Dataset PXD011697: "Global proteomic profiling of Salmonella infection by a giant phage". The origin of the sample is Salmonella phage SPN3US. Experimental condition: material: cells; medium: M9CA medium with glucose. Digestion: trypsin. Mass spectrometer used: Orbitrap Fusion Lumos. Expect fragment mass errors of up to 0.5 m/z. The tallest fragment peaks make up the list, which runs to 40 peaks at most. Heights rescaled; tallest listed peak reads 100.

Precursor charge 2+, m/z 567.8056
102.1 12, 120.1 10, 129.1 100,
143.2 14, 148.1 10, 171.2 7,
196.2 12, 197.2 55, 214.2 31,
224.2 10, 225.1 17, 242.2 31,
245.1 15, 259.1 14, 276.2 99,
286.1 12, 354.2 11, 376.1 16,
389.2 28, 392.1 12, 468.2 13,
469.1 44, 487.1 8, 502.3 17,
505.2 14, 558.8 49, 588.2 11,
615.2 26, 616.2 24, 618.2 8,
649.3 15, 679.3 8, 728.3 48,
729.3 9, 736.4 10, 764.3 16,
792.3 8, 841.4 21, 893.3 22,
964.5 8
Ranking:
* QLEDFLIKE, firm
Mods: none | Chemical formula: C52H83N11O17 | Calculated mass: 1133.5968 Da | Mass error: -0.2 ppm | Matched intensity: 59%
Labelled peaks: 120.1 Imm-F, 148.1 y1, 214.2 a2, 224.2 b2-H2O, 225.1 b2-NH3, 242.2 b2, 259.1 y2-NH3, 276.2 y2, 354.2 b3-NH3, 389.2 y3, 468.2 b4-H2O, 469.1 b4-NH3, 502.3 y4, 558.8 precursor-H2O++, 615.2 b5-H2O, 649.3 y5, 728.3 b6-H2O, 764.3 y6, 841.4 b7-H2O, 893.3 y7